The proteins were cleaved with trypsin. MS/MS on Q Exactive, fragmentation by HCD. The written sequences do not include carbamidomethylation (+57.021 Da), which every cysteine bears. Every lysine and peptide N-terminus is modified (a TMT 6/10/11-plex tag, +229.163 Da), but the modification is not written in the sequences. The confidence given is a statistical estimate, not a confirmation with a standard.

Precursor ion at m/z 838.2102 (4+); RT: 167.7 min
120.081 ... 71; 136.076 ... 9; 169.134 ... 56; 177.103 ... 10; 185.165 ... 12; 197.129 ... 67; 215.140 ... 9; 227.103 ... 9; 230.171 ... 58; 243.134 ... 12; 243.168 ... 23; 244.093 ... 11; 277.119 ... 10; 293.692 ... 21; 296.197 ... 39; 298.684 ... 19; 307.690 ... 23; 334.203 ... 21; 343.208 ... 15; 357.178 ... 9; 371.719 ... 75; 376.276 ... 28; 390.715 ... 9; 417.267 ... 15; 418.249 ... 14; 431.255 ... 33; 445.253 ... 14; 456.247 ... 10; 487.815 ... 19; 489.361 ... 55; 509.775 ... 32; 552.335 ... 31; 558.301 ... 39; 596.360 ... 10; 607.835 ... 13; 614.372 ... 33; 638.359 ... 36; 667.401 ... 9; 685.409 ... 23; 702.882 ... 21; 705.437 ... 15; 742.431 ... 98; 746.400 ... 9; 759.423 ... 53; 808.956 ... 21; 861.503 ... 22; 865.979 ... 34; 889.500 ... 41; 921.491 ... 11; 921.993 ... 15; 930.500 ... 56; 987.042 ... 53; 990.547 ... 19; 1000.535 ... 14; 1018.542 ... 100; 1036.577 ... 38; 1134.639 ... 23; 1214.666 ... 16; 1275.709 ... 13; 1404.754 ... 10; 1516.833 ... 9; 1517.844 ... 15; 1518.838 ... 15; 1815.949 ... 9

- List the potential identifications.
  SM(+15.99)ITAGFEPVVIENVLEGDELRTDLK
Confidence: 0.90
Also possible: -

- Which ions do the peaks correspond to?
  376.28: y1 | 489.36: y2 | 705.44: y4 | 487.82: y6^2 | 552.34: y7^2 | 1275.71: y9 | 638.36: y9^2 | 1404.75: y10 | 702.88: y10^2 | 1517.84: y11 | 759.42: y11^2 | 808.96: y12^2 | 865.98: y13^2 | 930.50: y14^2 | 987.04: y15^2 | 1036.58: y16^2 | 1134.64: y18^2 | 293.69: y3-H2O^2 | 921.49: y14-H2O^2 | 921.99: y14-NH3^2 | 614.37: b4-CH4SO | 685.41: b5-CH4SO | 742.43: b6-CH4SO | 889.50: b7-CH4SO | 1018.54: b8-CH4SO | 1214.67: b10-CH4SO | 1815.95: b15-NH3 | 296.20: int(PVV) | 357.18: int(IEN) | 456.25: int(VIEN) | 120.08: immonium F | 230.17: cleaved tag | 1518.84: y11 M+1

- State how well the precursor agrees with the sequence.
  The calculated value is m/z 838.2046, and the resulting error is +6.7 ppm.